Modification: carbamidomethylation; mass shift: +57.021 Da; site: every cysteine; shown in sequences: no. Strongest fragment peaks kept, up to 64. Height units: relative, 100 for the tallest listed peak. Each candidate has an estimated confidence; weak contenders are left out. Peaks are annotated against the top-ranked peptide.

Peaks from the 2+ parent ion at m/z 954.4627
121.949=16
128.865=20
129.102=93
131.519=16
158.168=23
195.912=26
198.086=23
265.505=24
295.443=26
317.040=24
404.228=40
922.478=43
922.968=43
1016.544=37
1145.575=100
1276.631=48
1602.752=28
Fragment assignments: y4 = 404.228 | y9 = 1016.544 | y10 +E = 1145.575 | y11 +M = 1276.631 | y14-CH4SO = 1602.752
Rank 1: LKDQM[Oxidation]MEQEELIAGTR
Match confidence: fairly high, 85%
Other possibilities: none
Mods: oxidation on M5
Monoisotopic mass: 1906.9128 Da
Bonds covered: 4 of 15
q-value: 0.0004
Protein: Kinesin-like protein (LOC113504608, A0A7E5WR31)

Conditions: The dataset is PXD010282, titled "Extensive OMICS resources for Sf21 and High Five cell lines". Species listed for the study: Spodoptera frugiperda and Trichoplusia ni. Cleaved with trypsin. Processing: isotope clusters collapsed and converted to charge 1; other peaks left as measured.